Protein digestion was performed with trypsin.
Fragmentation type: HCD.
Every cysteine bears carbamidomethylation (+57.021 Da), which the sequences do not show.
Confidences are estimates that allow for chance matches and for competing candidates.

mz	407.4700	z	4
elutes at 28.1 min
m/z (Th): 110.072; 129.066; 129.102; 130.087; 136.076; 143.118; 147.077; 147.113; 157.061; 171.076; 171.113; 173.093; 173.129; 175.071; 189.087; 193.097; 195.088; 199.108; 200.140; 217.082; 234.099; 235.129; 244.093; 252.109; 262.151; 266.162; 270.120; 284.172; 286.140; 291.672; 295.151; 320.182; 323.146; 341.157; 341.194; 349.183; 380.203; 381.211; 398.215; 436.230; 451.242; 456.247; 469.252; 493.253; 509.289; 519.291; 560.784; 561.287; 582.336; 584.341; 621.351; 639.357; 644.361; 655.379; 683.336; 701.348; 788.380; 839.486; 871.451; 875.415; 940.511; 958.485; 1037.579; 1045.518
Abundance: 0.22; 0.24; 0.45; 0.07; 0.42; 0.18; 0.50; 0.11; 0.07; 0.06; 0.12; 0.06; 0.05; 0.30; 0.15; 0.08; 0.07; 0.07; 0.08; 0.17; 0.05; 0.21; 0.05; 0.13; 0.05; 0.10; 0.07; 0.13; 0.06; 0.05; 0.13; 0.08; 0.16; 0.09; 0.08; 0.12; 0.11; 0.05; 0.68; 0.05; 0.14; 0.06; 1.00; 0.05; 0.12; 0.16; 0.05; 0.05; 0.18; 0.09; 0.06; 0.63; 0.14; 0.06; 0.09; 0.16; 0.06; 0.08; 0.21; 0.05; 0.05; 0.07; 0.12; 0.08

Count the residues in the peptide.
The peptide is 17 residues long.

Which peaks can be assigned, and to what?
ion	m/z
imm. H	110.072
internal AG	129.066
y(1)-H2O	129.102
y(1)-NH3	130.087
internal LG-CO	143.118
a(2)	147.077
y(1)	147.113
b(2)-H2O	157.061
internal TS-H2O	171.076
internal LG	171.113
b(2)	175.071
internal TS	189.087
internal GH	195.088
internal PT	199.108
internal AK	200.140
internal SE	217.082
y(5)^2+	235.129
b(3)-H2O	244.093
internal GGH	252.109
y(2)-H2O	266.162
y(2)	284.172
internal PTS	286.140
y(6)^2+	291.672
y(7)^2+	320.182
internal AGGH	323.146
y(3)	341.194
y(4)-H2O	380.203
y(4)	398.215
internal PTSLG	456.247
y(5)	469.252
y(11)^2+	519.291
y(6)	582.336
y(7)	639.357
b(8)	788.380
b(9)	875.415
y(11)	1037.579
b(11)	1045.518

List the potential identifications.
SSSEAKPTSLGLAGGHK
Certainty: 90%

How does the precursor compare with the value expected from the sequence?
The error is +8.3 ppm relative to the theoretical m/z of 407.4666.

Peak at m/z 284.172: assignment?
At m/z 284.172 the ion is y(2), which denotes the last 2 residues (HK), charge 1+.

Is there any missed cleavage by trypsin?
Zero missed sites.

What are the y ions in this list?
y1, y2, y3, y4, y5, y6, y7 and y11.